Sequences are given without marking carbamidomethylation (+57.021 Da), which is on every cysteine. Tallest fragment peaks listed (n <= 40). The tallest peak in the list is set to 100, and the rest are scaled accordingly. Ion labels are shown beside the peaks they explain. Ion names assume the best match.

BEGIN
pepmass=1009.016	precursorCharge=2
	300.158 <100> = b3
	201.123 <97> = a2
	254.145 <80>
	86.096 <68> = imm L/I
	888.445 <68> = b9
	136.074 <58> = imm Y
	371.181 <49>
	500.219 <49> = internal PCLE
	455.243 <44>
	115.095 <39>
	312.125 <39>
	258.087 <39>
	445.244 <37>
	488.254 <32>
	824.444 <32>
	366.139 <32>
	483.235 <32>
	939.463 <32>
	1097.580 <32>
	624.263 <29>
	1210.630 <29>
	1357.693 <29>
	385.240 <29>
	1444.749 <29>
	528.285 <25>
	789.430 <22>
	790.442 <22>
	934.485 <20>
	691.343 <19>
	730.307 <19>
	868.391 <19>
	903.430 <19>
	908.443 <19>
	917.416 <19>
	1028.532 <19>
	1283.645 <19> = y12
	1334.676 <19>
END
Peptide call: DLALAYSPGVAAPCLEIEK (prob. 0.60)
Measured neutral mass: 2016.017 Da

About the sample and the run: Taxon: Escherichia coli. Recorded for this sample: extract: phosphopeptide enrichment. Proteins were subjected to digestion with trypsin. The data come from TripleTOF 5600.